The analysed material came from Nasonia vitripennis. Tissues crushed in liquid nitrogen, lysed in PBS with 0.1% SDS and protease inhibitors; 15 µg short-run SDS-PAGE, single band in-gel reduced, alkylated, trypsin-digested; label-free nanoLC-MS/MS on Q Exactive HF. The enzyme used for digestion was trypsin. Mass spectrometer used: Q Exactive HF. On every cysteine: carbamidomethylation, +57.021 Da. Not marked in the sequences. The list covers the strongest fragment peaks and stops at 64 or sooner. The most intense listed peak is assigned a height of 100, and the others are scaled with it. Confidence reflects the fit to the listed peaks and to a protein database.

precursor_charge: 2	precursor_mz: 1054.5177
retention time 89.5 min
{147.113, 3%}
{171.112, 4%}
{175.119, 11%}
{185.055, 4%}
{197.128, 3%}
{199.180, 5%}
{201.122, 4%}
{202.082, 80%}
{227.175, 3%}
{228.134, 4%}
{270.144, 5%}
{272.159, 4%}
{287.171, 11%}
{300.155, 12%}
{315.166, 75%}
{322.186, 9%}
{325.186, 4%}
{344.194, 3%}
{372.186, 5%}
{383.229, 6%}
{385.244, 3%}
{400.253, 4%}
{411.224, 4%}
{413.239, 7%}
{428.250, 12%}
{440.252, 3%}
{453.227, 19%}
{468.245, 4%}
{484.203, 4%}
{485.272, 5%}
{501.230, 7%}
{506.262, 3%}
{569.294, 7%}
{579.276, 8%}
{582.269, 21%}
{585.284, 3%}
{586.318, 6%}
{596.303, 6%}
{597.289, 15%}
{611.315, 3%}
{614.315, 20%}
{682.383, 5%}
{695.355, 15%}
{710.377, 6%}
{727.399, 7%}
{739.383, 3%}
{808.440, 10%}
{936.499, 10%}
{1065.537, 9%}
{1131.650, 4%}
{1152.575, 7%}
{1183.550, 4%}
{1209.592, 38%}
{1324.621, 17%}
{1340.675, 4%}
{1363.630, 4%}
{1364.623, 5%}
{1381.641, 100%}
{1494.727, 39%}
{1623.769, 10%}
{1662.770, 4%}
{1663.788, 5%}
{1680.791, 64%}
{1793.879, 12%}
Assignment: SNIIGEIGDGSEQLLEMFR
Conf.: 99%
Competing matches: none in contention
Modified residues: none | Error: -2.2 ppm | Explained intensity: 87% | Bond coverage: 17 of 18 | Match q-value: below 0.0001 | From protein: Acyl-CoA dehydrogenase family member 9, mitochondrial (A0A7M7QD09) | Species: Nasonia vitripennis | Precursor neutral mass: 2107.021 Da | Stretches of unproven order: S1-N2
Fragment ions: {"y1": 175.119, "y2": 322.186, "y3": 453.227, "y4": 582.269, "y5": 695.355, "y6": 808.440, "y7": 936.499, "y8": 1065.537, "y9": 1152.575, "y10": 1209.592, "y11": 1324.621, "y12": 1381.641, "y13": 1494.727, "y14": 1623.769, "y15": 1680.791, "y16": 1793.879, "b2": 202.082, "b3": 315.166, "b4": 428.250, "b5": 485.272, "b6": 614.315, "b7": 727.399, "y12-H2O": 1363.630, "y12-NH3": 1364.623, "y15-H2O": 1662.770, "b2-NH3": 185.055, "b4-NH3": 411.224, "b5-NH3": 468.245, "b6-H2O": 596.303, "b6-NH3": 597.289, "b7-NH3": 710.377, "a3": 287.171, "a4": 400.253, "a6": 586.318, "int. IG": 171.112, "int. II-CO": 199.180, "int. II": 227.175, "int. NI": 228.134, "int. IGE": 300.155, "int. IIGE": 413.239}